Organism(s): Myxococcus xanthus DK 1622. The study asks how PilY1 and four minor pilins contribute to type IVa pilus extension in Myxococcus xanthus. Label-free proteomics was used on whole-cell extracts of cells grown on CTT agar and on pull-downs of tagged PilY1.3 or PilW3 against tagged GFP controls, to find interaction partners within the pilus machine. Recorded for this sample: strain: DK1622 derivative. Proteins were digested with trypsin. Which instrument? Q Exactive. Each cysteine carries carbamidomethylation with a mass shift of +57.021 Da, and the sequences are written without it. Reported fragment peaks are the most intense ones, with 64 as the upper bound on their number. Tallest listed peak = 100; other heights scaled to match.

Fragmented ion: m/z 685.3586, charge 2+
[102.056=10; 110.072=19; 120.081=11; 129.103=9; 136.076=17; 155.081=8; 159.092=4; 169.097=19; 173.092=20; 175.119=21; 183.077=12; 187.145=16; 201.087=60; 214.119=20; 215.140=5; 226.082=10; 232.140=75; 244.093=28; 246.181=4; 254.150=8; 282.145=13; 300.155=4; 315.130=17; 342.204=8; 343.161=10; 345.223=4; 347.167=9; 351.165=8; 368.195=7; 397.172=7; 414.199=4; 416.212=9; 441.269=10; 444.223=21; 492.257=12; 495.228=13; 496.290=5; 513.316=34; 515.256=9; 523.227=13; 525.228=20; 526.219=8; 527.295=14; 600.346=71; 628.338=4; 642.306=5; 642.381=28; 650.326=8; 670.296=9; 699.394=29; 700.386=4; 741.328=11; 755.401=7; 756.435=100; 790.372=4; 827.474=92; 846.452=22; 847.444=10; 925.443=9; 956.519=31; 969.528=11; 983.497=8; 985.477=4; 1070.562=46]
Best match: EAVNEAGVSPALGR (99%)
Elemental formula: C57H96N18O21 | Monoisotopic mass: 1368.6997 Da | Mass error: +2.1 ppm | Bonds covered: 10 of 13 | Precursor neutral mass: 1368.703 Da
Matched peaks:
102.06: a1
169.10: int. PA
173.09: a2
175.12: y1
183.08: b2-H2O
201.09: b2
214.12: int. VN
226.08: int. NE-H2O
232.14: y2
244.09: int. NE
282.15: b3-H2O
300.16: b3
315.13: int. NEA
343.16: int. VNE
345.22: y3
397.17: b4-NH3
414.20: b4
496.29: y5-NH3
513.32: y5
525.23: b5-H2O
526.22: b5-NH3
600.35: y6
756.44: y8
827.47: y9
956.52: y10
1070.56: y11